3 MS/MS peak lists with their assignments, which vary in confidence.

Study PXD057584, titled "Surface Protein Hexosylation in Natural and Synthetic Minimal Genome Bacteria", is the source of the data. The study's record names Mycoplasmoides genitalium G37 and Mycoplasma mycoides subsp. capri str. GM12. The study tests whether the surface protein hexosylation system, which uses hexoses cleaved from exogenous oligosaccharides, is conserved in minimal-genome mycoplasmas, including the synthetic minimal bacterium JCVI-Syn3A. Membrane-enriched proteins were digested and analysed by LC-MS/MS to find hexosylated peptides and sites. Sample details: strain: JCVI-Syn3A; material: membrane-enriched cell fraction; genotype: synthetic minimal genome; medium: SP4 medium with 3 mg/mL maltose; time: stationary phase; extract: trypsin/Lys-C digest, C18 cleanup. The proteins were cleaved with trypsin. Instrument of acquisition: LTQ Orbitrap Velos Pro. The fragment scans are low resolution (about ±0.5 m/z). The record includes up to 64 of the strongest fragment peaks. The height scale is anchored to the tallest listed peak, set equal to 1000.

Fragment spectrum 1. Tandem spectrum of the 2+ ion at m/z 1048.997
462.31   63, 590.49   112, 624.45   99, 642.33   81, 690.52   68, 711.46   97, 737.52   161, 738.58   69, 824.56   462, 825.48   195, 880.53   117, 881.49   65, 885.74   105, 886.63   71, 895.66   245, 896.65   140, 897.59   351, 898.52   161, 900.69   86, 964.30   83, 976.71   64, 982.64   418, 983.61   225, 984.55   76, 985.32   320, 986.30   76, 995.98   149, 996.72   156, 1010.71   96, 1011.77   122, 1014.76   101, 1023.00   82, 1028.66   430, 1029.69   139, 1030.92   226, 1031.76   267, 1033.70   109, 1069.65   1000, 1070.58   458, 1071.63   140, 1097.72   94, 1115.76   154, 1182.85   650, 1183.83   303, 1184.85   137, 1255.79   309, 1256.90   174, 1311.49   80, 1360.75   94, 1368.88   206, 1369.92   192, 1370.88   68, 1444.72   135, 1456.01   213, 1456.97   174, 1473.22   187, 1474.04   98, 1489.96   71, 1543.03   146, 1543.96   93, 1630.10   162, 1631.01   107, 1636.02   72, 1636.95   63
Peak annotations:
ion	m/z
y4	462.31
y5	590.49
y6	737.52
y7	824.56
y8	895.66
y9	982.64
y10	1069.65
y11	1182.85
y12	1368.88
y13	1456.01
y14	1543.03
y18++	985.32
b9	1028.66
b10	1115.76
b13	1360.75
b15	1636.02
b6-H2O	624.45
b7-H2O	711.46
b8-H2O	897.59
b9-H2O	1010.71
b10-H2O	1097.72
b12-H2O	1255.79
b14-H2O	1489.96
y6 13C	738.58
y7 13C	825.48
y8 13C	896.65
b8-H2O 13C	898.52
y9 13C	983.61
b9 13C	1029.69
y10 13C	1070.58
y11 13C	1183.83
b12-H2O 13C	1256.90
y12 13C	1369.92
y13 13C	1456.97
y14 13C	1543.96
b15 13C	1636.95
Suggested sequence: [+57.0215]-APLESSSWLSSASFQDTAR
Probability correct: 55%
Other candidates: APLE[+57.0215]SSSWLSSASFQDTAR, 15%; other, 30%
Too few site-determining ions to place the modification firmly.

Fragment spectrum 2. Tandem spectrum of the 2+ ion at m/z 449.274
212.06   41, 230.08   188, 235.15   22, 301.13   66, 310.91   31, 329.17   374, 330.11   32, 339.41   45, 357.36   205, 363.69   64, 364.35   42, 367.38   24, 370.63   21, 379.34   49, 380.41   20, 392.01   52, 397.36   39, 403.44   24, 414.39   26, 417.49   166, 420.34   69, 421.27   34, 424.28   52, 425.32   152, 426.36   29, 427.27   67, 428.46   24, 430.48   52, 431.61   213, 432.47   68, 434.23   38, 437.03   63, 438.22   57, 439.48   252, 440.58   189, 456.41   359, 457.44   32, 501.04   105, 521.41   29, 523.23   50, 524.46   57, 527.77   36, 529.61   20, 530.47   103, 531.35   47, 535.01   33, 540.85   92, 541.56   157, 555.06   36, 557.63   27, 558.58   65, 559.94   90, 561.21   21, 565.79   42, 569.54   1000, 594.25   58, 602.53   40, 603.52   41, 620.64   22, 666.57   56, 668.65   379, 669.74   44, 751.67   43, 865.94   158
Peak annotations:
ion	m/z
y3	357.36
y4	456.41
y5	569.54
y6	668.65
b2	230.08
b3	329.17
b5	541.56
b7	751.67
y3-H2O	339.41
y4-NH3	439.48
b2-H2O	212.06
b4-H2O	424.28
b4-NH3	425.32
b5-NH3	524.46
b4-NH3 13C	426.36
y4 13C	457.44
y6 13C	669.74
Suggested sequence: DNVIVPLK
Probability correct: 99%
Other candidates: none in contention

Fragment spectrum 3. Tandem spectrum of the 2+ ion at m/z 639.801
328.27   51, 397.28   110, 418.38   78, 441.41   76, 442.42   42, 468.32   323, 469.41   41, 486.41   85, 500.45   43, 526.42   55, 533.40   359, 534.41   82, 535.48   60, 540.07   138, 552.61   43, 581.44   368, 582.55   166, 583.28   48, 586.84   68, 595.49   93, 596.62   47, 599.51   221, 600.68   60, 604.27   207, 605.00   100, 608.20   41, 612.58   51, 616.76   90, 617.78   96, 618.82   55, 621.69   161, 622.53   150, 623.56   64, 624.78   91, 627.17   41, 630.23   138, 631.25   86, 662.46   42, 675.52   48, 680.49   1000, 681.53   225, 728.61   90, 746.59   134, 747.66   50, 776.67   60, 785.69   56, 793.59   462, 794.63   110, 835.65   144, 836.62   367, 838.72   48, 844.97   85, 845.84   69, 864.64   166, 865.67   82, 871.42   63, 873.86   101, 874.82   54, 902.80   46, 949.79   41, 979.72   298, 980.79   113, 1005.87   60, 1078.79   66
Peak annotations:
ion	m/z
y3	418.38
y4	533.40
y5	680.49
y6	793.59
y7	864.64
y8	979.72
y9	1078.79
y9++	540.07
b5	486.41
b6	599.51
b7	746.59
y5-H2O	662.46
b5-H2O	468.32
b6-H2O	581.44
b7-H2O	728.61
b4-H2O or y6++	397.28
b5-H2O 13C	469.41
y4 13C	534.41
b6-H2O 13C	582.55
b6 13C	600.68
y5 13C	681.53
b7 13C	747.66
y6 13C	794.63
y7 13C	865.67
y8 13C	980.79
Suggested sequence: EAVDALFDNER
Probability correct: 99%
Other candidates: none in contention